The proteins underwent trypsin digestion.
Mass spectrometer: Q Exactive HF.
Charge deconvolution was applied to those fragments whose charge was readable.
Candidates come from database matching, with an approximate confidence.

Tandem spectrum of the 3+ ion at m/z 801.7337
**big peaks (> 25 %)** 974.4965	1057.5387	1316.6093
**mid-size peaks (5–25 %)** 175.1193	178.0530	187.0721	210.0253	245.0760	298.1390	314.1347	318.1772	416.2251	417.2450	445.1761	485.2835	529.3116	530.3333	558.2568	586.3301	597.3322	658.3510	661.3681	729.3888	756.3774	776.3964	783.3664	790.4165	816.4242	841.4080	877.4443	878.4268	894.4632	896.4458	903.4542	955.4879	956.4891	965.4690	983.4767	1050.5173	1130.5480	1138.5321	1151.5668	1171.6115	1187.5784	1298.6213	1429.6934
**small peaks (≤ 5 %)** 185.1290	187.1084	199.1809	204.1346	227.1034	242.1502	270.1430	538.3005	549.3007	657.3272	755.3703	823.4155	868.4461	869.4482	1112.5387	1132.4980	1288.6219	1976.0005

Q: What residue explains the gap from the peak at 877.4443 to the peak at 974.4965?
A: Between the peaks lies a gap of 97.0522, matching proline (P), for which the residue mass is 97.0528.

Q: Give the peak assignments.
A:
  974.4965 y9
  1316.6093 b13
  956.4891 y9-H2O
  983.4767 b10
  965.4690 b10-H2O
  417.2450 y4
  1050.5173 y20-H2O++
  877.4443 y8
  318.1772 y3
  1429.6934 b14
  445.1761 internal PSEM
  896.4458 b9
  558.2568 internal PSEMI
  790.4165 y7
  530.3333 y5
  878.4268 b9-H2O
  783.3664 b8
  1187.5784 b12
  1130.5480 b11
  661.3681 y6
  187.0721 internal GE
  314.1347 internal PSE
  955.4879 a10
  1288.6219 a13
  657.3272 internal PSEMIV
  755.3703 a8
  185.1290 b2
  1112.5387 b11-H2O
  204.1346 y2
  187.1084 y2-NH3

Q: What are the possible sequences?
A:
  IATGTHSDLSFGELPSEMIVNGK [99%]

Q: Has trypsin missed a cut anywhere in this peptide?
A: No missed sites.

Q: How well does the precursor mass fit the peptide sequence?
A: Theoretical m/z = 801.7335, thus error = +0.2 ppm.